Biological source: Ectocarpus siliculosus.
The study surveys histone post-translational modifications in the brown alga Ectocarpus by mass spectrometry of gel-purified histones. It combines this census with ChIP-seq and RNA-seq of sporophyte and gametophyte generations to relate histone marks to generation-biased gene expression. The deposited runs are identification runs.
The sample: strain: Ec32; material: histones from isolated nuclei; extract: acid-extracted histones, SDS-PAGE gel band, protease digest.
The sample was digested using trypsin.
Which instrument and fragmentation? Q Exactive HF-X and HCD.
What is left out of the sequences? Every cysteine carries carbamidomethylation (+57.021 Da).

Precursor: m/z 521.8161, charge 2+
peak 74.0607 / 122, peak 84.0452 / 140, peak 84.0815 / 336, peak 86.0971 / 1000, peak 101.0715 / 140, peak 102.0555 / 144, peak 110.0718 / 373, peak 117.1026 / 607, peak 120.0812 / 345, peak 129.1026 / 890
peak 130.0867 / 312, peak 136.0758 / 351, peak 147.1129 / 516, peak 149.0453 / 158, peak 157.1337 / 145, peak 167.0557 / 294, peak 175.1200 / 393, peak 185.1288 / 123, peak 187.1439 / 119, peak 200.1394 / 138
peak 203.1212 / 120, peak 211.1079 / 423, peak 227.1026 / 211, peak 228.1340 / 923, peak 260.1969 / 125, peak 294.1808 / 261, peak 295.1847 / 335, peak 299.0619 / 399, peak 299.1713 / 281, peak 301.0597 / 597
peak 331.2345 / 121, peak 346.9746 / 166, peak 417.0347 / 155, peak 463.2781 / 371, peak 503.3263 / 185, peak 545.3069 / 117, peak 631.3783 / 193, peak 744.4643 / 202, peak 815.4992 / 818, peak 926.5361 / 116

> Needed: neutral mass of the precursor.
1041.618 Da, found by subtracting 1.00728 from the m/z and multiplying the difference by 2.

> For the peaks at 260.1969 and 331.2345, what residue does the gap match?
The gap is 71.0376, which matches alanine (A), residue mass 71.0371.

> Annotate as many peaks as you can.
| m/z | ion |
|---|---|
| 86.0971 | Imm-L/I |
| 228.1340 | b2 |
| 129.1026 | y1-H2O |
| 815.4992 | y8 |
| 147.1129 | y1 |
| 211.1079 | b2-NH3 |
| 463.2781 | y9-H2O 2+ |
| 84.0815 | Imm-K-NH3 |
| 130.0867 | y1-NH3 |
| 299.1713 | b3 |
| 744.4643 | y7 |
| 631.3783 | y6 |
| 157.1337 | internal AL-CO |
| 84.0452 | Imm-Q-NH3 |
| 101.0715 | Imm-Q |
| 200.1394 | a2 |
| 260.1969 | y2 |
| 185.1288 | internal AL |
| 74.0607 | Imm-T |
| 331.2345 | y3 |
| 926.5361 | y9-NH3 |

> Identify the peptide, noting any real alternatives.
VQALQTAALK
Probability: 99%